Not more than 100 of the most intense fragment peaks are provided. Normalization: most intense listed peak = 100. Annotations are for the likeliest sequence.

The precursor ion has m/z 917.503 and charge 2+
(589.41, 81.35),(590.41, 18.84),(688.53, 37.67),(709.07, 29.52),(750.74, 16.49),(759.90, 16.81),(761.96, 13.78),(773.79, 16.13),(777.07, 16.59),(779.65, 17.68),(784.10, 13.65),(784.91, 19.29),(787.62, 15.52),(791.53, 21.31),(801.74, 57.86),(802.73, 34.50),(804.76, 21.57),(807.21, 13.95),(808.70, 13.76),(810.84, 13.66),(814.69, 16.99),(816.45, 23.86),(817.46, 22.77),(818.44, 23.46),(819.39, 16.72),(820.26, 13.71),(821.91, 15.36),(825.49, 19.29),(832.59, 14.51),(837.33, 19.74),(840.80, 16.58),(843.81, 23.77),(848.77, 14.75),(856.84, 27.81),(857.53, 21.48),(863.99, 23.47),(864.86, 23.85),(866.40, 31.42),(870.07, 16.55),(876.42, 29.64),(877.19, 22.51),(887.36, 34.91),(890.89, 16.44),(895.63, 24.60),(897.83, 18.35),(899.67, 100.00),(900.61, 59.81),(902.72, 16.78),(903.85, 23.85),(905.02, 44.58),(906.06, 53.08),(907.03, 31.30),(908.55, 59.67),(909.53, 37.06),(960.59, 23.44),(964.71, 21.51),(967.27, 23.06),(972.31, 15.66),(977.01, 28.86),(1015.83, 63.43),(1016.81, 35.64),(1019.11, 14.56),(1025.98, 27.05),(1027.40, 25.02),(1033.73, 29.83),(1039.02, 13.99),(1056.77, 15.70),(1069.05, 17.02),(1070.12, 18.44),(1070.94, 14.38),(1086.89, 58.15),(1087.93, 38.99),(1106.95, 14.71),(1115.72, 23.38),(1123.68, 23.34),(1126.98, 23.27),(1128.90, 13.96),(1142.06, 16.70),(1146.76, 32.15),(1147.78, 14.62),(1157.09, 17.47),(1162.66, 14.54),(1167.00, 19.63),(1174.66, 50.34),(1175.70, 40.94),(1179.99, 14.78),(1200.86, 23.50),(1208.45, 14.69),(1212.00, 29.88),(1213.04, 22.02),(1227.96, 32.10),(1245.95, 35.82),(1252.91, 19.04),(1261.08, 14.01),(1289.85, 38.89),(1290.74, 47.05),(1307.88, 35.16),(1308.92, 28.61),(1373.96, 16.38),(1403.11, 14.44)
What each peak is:
ion	m/z
y7	589.41
y7 iso1	590.41
y8	688.53
a8	791.53
y9	801.74
y9 iso1	802.73
p-H2O 2+	908.55
y11	1015.83
y11 iso1	1016.81
b10	1033.73
y12	1086.89
y12 iso1	1087.93
b11	1146.76
b11 iso1	1147.78
b12	1245.95
b14	1373.96
Proposed peptides:
* LGFDSDIATILVGAGASVK (confidence 45%)
* LGFDSDIATLLVGAGASVK (confidence 45%)

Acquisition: The analysed material came from Selaginella moellendorffii. The digestion used trypsin. Tandem mass spectra were obtained on Orbitrap Fusion Lumos. Expect fragment mass errors of up to 0.5 m/z.